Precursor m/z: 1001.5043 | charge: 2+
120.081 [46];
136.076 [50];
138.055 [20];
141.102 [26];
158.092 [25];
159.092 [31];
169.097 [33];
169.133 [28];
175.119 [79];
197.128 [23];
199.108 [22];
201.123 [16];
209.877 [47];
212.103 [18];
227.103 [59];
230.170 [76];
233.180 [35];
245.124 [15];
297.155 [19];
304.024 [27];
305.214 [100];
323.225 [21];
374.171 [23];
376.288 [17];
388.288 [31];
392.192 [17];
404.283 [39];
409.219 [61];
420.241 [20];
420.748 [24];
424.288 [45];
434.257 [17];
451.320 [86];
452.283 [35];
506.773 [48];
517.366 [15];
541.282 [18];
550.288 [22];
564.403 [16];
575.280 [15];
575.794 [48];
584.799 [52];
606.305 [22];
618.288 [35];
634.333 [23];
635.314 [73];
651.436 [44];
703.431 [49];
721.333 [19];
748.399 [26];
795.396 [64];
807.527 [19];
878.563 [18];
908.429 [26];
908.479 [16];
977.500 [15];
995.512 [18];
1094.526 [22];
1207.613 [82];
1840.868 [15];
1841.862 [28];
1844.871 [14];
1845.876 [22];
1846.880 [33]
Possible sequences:
  [TMTpro]-FNNDLSVC[Carbamidomethyl]LPEFSR - almost certain
Modifications: a TMTpro tag on the N-terminus and carbamidomethylation on C8
Theoretical neutral mass: 2000.9951 Da
Error: -0.5 ppm
Explained intensity: 38%
Bonds covered: 9 of 13
From protein: Kynurenine 3-monooxygenase (Kmo, O88867)
Protein's organism: Rattus norvegicus
Measured neutral mass: 2000.994 Da
Order not fixed by the main ion series: N2-D4, P10-E11, F12-S13
Explained peaks:
120.081,imm F
158.092,y1-NH3
175.119,y1
245.124,y2-NH3
305.214,whole tag
374.171,int PEF
392.192,y3-NH3
409.219,y3
424.288,a1
452.283,b1
618.288,y5-NH3
635.314,y5
748.399,y6
795.396,b4
908.429,y7
908.479,b5
977.500,b6-H2O
995.512,b6
1094.526,y9
1207.613,y10

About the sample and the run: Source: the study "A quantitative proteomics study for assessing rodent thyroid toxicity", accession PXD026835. Taxon: Rattus norvegicus. Recorded for this sample: strain: Wistar (RjHan:WI), male; material: liver; fraction: 2. Digestion protease: trypsin. The fragmentation method was HCD, and the measurements were made on Q Exactive HF.